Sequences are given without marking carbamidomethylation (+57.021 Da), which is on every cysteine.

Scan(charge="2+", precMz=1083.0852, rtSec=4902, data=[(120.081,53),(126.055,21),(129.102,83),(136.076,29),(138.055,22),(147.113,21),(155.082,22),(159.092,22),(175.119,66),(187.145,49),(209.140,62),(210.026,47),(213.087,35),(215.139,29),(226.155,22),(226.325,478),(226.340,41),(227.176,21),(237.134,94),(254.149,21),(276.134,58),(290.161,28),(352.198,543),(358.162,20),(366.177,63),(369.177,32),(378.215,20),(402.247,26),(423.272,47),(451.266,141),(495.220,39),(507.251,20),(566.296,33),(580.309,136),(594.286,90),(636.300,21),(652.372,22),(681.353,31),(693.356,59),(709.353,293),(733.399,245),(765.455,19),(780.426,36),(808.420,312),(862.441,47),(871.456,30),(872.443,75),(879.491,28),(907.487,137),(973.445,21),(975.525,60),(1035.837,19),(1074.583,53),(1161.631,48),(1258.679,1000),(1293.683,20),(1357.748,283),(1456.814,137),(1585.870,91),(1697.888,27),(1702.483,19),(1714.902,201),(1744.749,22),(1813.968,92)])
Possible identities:
- TLHVEEVVPSVIEPSFGLGR, 99%
Mods: none; Chemical formula: C98H157N25O30; Bonds covered: 13 of 19; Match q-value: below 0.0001; From protein: Glycine--tRNA ligase (Gars1, Q5I0G4); Residues: 553-572; Species: Rattus norvegicus; Neutral mass: 2164.156 Da
Fragment assignments: 120.081 = immonium F, 175.119 = y1, 187.145 = a2, 209.140 = internal HV-CO, 215.139 = b2, 237.134 = internal HV, 352.198 = b3, 358.162 = internal VEE, 366.177 = internal HVE, 402.247 = y4, 423.272 = a4, 451.266 = b4, 495.220 = internal HVEE, 580.309 = b5, 652.372 = b12 2+, 681.353 = a6, 709.353 = b6, 733.399 = y7, 780.426 = a7, 808.420 = b7, 862.441 = y8, 879.491 = a8, 907.487 = b8, 975.525 = y9, 1161.631 = y11, 1258.679 = y12, 1357.748 = y13, 1456.814 = y14, 1585.870 = y15, 1697.888 = y16-NH3, 1714.902 = y16, 1813.968 = y17

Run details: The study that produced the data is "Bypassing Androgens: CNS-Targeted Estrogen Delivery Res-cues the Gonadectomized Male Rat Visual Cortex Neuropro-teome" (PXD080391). The sample material stems from Rattus norvegicus. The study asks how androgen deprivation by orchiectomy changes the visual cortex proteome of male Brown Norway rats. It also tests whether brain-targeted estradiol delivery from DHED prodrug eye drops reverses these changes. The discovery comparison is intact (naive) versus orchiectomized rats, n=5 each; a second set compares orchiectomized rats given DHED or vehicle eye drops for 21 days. Recorded for this sample: strain: Brown Norway; material: visual cortex. Enzymatic digestion was performed using trypsin. Spectrometer: Orbitrap Exploris 480.